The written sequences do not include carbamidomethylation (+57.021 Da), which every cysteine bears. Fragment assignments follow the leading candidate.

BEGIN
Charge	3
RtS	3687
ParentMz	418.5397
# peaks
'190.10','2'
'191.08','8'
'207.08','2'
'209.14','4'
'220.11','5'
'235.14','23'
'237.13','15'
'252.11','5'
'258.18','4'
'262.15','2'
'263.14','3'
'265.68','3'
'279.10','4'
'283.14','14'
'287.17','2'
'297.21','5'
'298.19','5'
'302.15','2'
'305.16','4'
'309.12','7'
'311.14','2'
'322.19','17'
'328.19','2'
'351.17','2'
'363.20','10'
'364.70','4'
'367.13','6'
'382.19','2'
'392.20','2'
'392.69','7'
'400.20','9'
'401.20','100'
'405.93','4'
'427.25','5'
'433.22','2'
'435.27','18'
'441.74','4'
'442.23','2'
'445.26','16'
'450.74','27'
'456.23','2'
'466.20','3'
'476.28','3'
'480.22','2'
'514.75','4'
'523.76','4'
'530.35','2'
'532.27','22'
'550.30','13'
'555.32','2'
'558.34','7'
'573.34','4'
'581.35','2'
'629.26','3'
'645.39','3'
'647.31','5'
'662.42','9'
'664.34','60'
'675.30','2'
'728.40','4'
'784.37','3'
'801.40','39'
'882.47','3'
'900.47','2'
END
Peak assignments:
* 322.19 = y2
* 435.27 = y3
* 550.30 = y4
* 664.34 = y5
* 801.40 = y6
* 401.20 = y6++
* 900.47 = y7
* 450.74 = y7++
* 532.27 = y8++
* 191.08 = b1
* 305.16 = y2-NH3
* 647.31 = y5-NH3
* 784.37 = y6-NH3
* 392.20 = y6-H2O++
* 392.69 = y6-NH3++
* 441.74 = y7-H2O++
* 523.76 = y8-NH3++
* 209.14 = internal-VH-CO
* 235.14 = internal-YV-CO
* 237.13 = internal-VH
* 252.11 = internal-HN
* 263.14 = internal-YV
* 351.17 = internal-VHN
* 367.13 = internal-HND
* 400.20 = internal-YVH
* 466.20 = internal-VHND
* 480.22 = internal-HNDI
Potential peptides:
1) (+43.01)-FYVHNDIFR (99%)
Mods: carbamylation on the N-terminus | Formula: C59H80N16O15 | Theoretical neutral mass: 1252.5989 Da | Precursor mass error: -1.3 ppm | Cleavages seen: 7 of 8 | From protein: Ras GTPase-activating protein-binding protein 1 (G3BP1, Q13283) | Location: 124-132 | Order taken from the database: F8-R9

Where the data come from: Source organism: Homo sapiens. Conditions of this sample: strain: BT-474; material: cultured breast cancer cells; extract: full proteome, hydrophilic strong anion exchange fractionation; fraction: 17. Digestion was done with trypsin. Ions fragmented via HCD.